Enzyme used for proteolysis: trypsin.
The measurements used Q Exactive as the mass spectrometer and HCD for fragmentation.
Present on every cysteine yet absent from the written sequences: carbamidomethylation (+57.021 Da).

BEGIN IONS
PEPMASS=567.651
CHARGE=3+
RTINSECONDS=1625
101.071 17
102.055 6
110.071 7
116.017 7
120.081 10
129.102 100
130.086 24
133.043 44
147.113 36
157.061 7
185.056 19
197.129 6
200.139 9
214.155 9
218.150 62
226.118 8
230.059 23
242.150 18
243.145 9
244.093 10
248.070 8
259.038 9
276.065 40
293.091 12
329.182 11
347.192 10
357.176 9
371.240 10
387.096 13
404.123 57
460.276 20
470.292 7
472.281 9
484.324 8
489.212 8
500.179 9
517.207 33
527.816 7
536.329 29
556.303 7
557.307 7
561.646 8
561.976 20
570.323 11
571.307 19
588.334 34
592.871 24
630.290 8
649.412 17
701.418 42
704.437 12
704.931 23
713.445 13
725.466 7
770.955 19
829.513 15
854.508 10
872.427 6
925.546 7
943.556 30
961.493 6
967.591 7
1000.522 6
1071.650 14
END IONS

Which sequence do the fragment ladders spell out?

The 3+ precursor ion, m/z 567.651, has neutral mass 1699.931 Da.

We read the y series from the C-terminus, starting from water plus a proton (19.018):
y1 147.113: +128.095 = K
y2 218.150: +71.037 = A
y3 347.192: +129.042 = E
y4 460.276: +113.084 = L/I
y5 588.334: +128.058 = Q
y6 701.418: +113.084 = L/I
y7 829.513: +128.095 = K
y8 943.556: +114.043 = N
y9 1071.650: +128.094 = K
Difference between MH+ and the last y ion: 629.29 = an unresolved gap

b fragments, read from the N-terminus, starting with one proton (1.007):
b2 276.065: +275.058 = a gap consistent with C(+57.02) + D
b3 404.123: +128.058 = Q
b4 517.207: +113.084 = L/I
b5 630.290: +113.083 = L/I
b7 872.427: +242.137 = a gap consistent with E + L/I, or K + N
b8 1000.522: +128.095 = K

From these steps alone: {275.058}QLLKNKLQLEAK. L is written for L/I.

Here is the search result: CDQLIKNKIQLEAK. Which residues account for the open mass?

275.058: C(+57.02)D, 275.058 by calculation
Peptide mass: 1699.929 Da (calculated).

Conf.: secure, 99%
Fragment assignments: 101.071 imm(Q); 102.055 imm(E); 129.102 y1-H2O+; 130.086 y1-NH3+; 133.043 a1+; 147.113 y1+; 200.139 y2-H2O+; 214.155 int QL-CO; 218.150 y2+; 242.150 int QL; 243.145 int KN; 244.093 int DQ; 248.070 a2+; 276.065 b2+; 329.182 y3-H2O+; 347.192 y3+; 357.176 int DQL; 371.240 int KNK; 387.096 b3-NH3+; 404.123 b3+; 460.276 y4+; 472.281 y8++; 484.324 int IKNK; 489.212 a4+; 500.179 b4-NH3+; 517.207 b4+; 527.816 y9-NH3++; 536.329 y9++; 557.307 b9++; 561.646 prec-H2O+++; 561.976 prec-NH3+++; 570.323 y5-H2O+; 571.307 y5-NH3+; 588.334 y5+; 592.871 y10++; 630.290 b5+; 649.412 y11++; 701.418 y6+; 704.437 y12-H2O++; 704.931 y12-NH3++; 713.445 y12++; 770.955 y13++; 829.513 y7+; 872.427 b7+; 925.546 y8-H2O+; 943.556 y8+; 1000.522 b8+; 1071.650 y9+